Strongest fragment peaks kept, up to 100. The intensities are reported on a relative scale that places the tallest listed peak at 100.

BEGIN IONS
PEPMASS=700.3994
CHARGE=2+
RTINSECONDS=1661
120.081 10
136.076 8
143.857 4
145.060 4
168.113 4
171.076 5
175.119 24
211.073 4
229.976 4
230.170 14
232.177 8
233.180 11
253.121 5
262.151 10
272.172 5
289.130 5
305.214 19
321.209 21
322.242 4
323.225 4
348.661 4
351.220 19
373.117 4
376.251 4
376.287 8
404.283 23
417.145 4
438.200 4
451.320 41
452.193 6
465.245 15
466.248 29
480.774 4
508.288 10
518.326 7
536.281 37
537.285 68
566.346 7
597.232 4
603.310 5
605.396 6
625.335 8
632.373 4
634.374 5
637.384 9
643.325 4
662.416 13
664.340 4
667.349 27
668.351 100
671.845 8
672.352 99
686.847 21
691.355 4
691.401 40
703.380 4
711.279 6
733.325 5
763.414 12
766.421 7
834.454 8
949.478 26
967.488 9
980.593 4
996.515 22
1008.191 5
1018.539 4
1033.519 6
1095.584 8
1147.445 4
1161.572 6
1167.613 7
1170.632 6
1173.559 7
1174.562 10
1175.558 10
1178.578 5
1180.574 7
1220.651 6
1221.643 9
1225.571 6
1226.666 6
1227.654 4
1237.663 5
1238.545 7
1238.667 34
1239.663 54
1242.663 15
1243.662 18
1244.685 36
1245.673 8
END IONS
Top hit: (+304.21)-VTEEADK(+304.21)
Confidence in the match: 0.95
Next best: -
Molecular formula: C48[13C]14H104N10[15N]4O21 | Calculated monoisotopic mass: 1398.7852 Da | Intensity explained: 15% | Backbone bonds with an ion: 5 of 6 | Protein's organism: Mus musculus | Precursor neutral mass: 1398.784 Da | Residues the ladder does not order: T2-E3
Annotation: 305.214 = intact tag, 376.287 = a1+, 404.283 = b1+, 451.320 = y1+, 566.346 = y2+, 634.374 = b3+, 637.384 = y3+, 763.414 = b4+, 766.421 = y4+, 834.454 = b5+, 949.478 = b6+, 996.515 = y6+

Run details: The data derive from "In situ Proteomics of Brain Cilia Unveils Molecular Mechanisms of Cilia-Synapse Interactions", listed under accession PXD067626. Organism: Mus musculus. Experimental condition: extract: streptavidin-enriched biotinylated proteins; fraction: fraction 2. Cleavage enzyme: trypsin. Precursors were fragmented using HCD.